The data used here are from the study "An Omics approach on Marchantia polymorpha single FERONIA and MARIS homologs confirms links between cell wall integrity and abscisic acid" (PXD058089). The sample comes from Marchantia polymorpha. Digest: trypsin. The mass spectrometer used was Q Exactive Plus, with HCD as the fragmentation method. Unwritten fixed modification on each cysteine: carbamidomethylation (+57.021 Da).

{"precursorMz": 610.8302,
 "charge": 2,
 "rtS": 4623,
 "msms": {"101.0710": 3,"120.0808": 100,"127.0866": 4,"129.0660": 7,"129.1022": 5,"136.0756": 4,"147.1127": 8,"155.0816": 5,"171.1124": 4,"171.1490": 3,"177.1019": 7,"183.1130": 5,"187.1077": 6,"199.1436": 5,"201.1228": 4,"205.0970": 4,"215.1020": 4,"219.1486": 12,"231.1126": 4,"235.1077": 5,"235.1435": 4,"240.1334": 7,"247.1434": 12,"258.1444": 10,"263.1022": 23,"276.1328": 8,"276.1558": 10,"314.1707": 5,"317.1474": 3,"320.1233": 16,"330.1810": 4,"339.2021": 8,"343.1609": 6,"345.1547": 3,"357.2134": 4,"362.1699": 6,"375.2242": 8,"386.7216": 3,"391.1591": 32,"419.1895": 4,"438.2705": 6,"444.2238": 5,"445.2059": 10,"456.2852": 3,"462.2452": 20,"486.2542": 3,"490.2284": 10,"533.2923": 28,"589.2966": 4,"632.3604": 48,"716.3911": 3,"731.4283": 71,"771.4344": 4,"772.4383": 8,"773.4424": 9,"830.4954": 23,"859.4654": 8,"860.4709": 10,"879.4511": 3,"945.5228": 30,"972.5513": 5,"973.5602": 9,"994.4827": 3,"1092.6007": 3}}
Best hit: AGFDVVVASVEK - 99%
Error: +0.8 ppm
Intensity explained: 68%
Backbone bonds with an ion: 9 of 11
Observed mass: 1219.646 Da
Order not shown by the fragments: A1-G2, A8-S9
Peak identities: imm(F) 120.0808 | y7 731.4283 | y6 632.3604 | b4 391.1591 | y5 533.2923 | internal-FD 263.1022 | y8 830.4954 | internal-GFD 320.1233 | b5 490.2284 | y2-H2O 258.1444 | y2 276.1558 | b3 276.1328 | y3 375.2242 | y1 147.1127 | internal-GF-CO 177.1019 | b2 129.0660 | internal-FDV 362.1699 | internal-SV 187.1077 | internal-FD-CO 235.1077 | internal-DVV 314.1707 | internal-VV 199.1436 | y1-H2O 129.1022 | internal-GFDV 419.1895 | y3-H2O 357.2134 | internal-DV 215.1020 | internal-GF 205.0970 | internal-VA 171.1124 | b6 589.2966 | internal-VV-CO 171.1490 | a2 101.0710 | y10 1092.6007